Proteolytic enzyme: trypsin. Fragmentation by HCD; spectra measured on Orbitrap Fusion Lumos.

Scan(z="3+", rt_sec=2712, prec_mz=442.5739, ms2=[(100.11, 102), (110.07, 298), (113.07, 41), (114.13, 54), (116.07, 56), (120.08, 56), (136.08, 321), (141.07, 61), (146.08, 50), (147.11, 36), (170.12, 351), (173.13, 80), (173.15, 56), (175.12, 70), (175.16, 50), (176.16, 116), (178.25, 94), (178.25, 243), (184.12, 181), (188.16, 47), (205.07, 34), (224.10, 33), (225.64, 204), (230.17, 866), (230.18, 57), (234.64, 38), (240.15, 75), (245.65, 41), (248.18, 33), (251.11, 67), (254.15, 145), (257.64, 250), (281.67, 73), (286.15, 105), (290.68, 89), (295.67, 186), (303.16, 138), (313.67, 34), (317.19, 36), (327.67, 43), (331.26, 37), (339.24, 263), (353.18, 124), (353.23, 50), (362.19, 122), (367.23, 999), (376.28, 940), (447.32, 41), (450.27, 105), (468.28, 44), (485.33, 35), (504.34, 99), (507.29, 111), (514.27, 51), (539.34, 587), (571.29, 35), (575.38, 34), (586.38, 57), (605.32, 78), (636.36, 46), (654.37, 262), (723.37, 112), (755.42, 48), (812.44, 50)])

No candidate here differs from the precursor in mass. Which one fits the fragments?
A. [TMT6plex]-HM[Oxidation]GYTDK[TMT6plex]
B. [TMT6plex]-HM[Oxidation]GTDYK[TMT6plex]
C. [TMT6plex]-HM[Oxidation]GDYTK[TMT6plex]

Option: B; peptide: [TMT6plex]-HM[Oxidation]GTDYK[TMT6plex].

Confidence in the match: confident
Explained peaks:
m/z 376.28: y1
m/z 539.34: y2
m/z 654.37: y3
m/z 755.42: y4
m/z 812.44: y5
m/z 367.23: b1
m/z 184.12: b1++
m/z 514.27: b2
m/z 257.64: b2++
m/z 571.29: b3
m/z 286.15: b3++
m/z 636.36: y3-H2O
m/z 450.27: b2-CH4SO
m/z 507.29: b3-CH4SO
m/z 327.67: b4-H2O++
m/z 723.37: b5-CH4SO
m/z 339.24: a1
m/z 205.07: int. M[Oxidation]G
m/z 110.07: immonium H
m/z 136.08: immonium Y
m/z 230.17: intact tag